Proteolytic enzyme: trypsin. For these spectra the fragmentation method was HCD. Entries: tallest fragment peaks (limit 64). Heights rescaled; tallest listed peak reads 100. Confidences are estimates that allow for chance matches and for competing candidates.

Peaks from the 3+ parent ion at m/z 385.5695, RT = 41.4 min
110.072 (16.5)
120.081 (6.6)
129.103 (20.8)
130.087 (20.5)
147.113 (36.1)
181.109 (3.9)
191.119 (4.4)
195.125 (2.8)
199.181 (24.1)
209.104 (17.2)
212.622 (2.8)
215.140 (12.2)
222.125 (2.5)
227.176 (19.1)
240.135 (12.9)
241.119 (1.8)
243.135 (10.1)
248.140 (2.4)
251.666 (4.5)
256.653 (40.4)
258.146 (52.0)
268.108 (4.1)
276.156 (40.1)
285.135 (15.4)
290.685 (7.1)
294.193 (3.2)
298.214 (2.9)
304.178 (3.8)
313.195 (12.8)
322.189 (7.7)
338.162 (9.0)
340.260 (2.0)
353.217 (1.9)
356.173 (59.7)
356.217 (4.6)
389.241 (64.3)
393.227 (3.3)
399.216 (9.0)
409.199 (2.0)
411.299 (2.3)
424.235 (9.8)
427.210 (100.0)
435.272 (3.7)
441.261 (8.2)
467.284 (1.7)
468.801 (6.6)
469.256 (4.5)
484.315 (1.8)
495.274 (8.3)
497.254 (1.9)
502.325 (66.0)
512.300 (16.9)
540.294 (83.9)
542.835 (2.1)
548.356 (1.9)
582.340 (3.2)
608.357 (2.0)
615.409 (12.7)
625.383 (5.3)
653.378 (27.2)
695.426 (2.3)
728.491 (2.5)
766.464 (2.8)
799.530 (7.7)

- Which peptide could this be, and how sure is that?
  AFHAIILLEK
Posterior probability: 99%

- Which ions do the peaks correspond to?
  147.113 y1, 276.156 y2, 389.241 y3, 195.125 y3++, 502.325 y4, 251.666 y4++, 615.409 y5, 728.491 y6, 799.530 y7, 468.801 y8++, 356.173 b3, 427.210 b4, 540.294 b5, 653.378 b6, 766.464 b7, 129.103 y1-H2O, 130.087 y1-NH3, 258.146 y2-H2O, 484.315 y4-H2O, 338.162 b3-H2O, 409.199 b4-H2O, 191.119 a2, 399.216 a4, 512.300 a5, 625.383 a6, 181.109 int. HA-CO, 199.181 int. II-CO, 209.104 int. HA, 215.140 int. LE-CO, 227.176 int. II, 243.135 int. LE, 285.135 int. FH, 298.214 int. AII, 322.189 int. HAI, 340.260 int. IIL, 356.217 int. LLE, 411.299 int. AIIL, 435.272 int. HAII, 469.256 int. FHAI, 110.072 imm H, 120.081 imm F